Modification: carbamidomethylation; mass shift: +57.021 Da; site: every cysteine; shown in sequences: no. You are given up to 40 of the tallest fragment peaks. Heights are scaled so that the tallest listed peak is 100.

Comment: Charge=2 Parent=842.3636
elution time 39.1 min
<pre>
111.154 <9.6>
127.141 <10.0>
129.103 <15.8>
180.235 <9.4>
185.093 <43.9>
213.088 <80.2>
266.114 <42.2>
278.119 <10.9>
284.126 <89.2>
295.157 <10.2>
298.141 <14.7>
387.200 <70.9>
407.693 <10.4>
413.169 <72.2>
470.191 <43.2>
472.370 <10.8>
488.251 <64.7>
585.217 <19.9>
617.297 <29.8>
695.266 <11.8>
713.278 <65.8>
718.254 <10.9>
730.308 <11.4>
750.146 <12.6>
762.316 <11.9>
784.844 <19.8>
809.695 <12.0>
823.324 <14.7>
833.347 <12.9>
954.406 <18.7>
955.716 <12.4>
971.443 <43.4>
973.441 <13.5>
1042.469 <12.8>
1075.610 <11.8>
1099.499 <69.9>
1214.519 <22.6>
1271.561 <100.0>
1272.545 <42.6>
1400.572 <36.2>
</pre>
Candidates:
* DPAEGDGAQPEETPRD (secure)
Molecular formula: C67H102N20O31; Explained intensity: 82%; Organism: Homo sapiens; Precursor neutral mass: 1682.713 Da
Fragment ions:
387.200 y3 +PRD
488.251 y4 +T
617.297 y5 +E
971.443 y8 +QPE
1042.469 y9 +A
1099.499 y10 +G
1214.519 y11 +D
1271.561 y12 +G
1400.572 y13 +E
784.844 y15++ +PA
213.088 b2 +DP
284.126 b3 +A
413.169 b4 +E
470.191 b5 +G
585.217 b6 +D
713.278 b8 +GA
954.406 y8-NH3
266.114 b3-H2O
695.266 b8-H2O
823.324 b9-H2O
185.093 a2
833.347 precursor-H2O++
298.141 internal PAE

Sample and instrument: The specimen is from Homo sapiens. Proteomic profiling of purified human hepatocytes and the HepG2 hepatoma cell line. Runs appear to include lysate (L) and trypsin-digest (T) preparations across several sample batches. Sample details: method: Q Exactive, LC-MS/MS. Fragmented by HCD.